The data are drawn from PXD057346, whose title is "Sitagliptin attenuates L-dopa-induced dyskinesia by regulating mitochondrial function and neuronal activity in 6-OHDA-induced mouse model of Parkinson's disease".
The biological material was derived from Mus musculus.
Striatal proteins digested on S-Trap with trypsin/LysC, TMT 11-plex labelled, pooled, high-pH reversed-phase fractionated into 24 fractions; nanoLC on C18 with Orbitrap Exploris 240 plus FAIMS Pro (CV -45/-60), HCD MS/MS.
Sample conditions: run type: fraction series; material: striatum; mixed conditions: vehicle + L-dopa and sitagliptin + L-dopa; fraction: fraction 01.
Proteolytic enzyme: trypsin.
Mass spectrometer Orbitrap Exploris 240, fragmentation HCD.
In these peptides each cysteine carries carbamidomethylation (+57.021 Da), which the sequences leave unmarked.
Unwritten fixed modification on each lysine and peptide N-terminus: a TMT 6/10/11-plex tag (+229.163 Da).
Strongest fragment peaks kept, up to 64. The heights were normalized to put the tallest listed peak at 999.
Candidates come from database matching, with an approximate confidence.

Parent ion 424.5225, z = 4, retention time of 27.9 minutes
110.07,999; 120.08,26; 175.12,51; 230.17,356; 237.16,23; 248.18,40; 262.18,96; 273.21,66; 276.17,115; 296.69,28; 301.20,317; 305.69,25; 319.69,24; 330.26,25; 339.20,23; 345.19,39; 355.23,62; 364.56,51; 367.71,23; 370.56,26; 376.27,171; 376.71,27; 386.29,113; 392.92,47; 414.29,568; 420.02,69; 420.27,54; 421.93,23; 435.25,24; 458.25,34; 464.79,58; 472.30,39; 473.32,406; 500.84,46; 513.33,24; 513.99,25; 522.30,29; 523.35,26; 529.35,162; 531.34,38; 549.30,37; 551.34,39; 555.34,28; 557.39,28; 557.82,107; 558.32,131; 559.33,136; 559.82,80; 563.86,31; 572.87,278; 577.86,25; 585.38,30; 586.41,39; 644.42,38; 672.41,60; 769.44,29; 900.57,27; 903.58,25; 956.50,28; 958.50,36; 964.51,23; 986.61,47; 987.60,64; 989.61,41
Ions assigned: 110.07 = imm(H); 230.17 = whole tag; 237.16 = y2(2+); 273.21 = a1; 276.17 = b3(2+); 301.20 = b1; 319.69 = b4(2+); 339.20 = b5-18(2+); 367.71 = b6-18(2+); 370.56 = b7(3+); 376.27 = y1; 376.71 = b6(2+); 386.29 = a2; 414.29 = b2; 420.02 = precursor-18(4+); 420.27 = precursor-17(4+); 472.30 = int. GGK; 473.32 = y2; 500.84 = y5(2+); 523.35 = a3; 529.35 = y6(2+); 551.34 = b3; 555.34 = b7(2+); 563.86 = y7-18(2+); 572.87 = y7(2+); 585.38 = int. GGKL; 586.41 = y3
Plausible peptides: {"ALHSGGKLPK": "99%"}
Modified residues: only the fixed ones
Molecular formula: C69[13C]12H138N17[15N]3O18
Precursor error: -11.9 ppm
Cleavages seen: 9 of 9
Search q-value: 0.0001
From protein: N-acetylglucosaminyl-phosphatidylinositol de-N-acetylase (Pigl, Q5SX19)
Organism: Mus musculus
Stretches of unproven order: none